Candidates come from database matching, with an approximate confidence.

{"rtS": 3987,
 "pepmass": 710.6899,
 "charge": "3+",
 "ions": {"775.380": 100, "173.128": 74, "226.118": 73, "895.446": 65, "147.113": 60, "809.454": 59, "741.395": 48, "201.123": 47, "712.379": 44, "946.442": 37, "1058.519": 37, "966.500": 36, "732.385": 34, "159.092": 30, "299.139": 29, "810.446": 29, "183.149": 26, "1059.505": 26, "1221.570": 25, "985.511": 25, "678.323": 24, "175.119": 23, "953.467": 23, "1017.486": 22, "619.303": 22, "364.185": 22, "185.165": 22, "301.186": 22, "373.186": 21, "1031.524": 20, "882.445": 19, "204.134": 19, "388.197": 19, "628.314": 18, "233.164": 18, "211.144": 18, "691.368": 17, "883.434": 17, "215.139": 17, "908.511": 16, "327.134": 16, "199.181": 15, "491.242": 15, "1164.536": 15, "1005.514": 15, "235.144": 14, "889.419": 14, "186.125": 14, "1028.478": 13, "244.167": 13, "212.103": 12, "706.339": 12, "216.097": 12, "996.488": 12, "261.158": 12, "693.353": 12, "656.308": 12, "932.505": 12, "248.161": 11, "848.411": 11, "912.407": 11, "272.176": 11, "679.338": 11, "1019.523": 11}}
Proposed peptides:
* IKEC[Carbamidomethyl]PIPQFAGNPPM[Oxidation]TWK	near certain
Elemental formula: C97H148N24O26S2
Precursor mass error: +1.9 ppm
Backbone bonds with an ion: 9 of 17
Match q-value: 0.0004
Protein: NADPH oxidase 2 (CYBB, P04839)
Organism: Homo sapiens
Neutral mass: 2129.048 Da
Order taken from the database: I1-P5, P7-Q8, P14-W17
Peaks accounted for: 147.113 = y1, 159.092 = imm. W, 373.186 = int(PQF), 388.197 = y6²⁺, 628.314 = b5, 678.323 = y5, 741.395 = b6, 775.380 = y6, 882.445 = y8-CH4SO, 889.419 = y7, 946.442 = y8, 966.500 = b8, 1017.486 = y9, 1164.536 = y10

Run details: This one is from Homo sapiens. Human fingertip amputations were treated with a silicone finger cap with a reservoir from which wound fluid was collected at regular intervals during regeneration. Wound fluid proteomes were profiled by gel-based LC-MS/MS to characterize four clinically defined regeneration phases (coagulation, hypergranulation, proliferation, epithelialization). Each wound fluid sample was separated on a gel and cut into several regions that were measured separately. Conditions of this sample: material: wound fluid; clinical group: fingertip amputation wound; treatment: silicone finger cap. Protease for the digest: trypsin. Which instrument? Q Exactive HF.